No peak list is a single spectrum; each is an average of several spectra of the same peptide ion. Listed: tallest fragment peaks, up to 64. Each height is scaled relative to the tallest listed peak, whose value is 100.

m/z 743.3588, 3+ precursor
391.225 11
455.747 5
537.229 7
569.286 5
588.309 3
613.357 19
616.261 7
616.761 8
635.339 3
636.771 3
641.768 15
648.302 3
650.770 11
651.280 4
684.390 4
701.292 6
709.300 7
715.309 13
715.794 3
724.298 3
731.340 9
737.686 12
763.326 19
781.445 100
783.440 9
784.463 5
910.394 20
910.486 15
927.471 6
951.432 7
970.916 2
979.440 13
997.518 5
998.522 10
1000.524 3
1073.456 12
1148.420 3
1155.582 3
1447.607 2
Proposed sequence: RQEYADFYGTSEPAPVGAAAK (high)
Modifications: none | Formula: C99H146N26O33
Annotated peaks: 613.357 is y7; 684.390 is y8; 781.445 is y9; 391.225 is y9^2; 910.486 is y10; 455.747 is y10^2; 997.518 is y11; 1155.582 is y13; 648.302 is b5; 763.326 is b6; 910.394 is b7; 1073.456 is b8; 537.229 is b8^2; 616.261 is b10^2; 724.298 is b12^2; 569.286 is y13-18^2; 650.770 is b11-18^2; 616.761 is b10^2+i; 651.280 is b11-18^2+i

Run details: Origin (species): Zea mays. The fragments were produced by CID.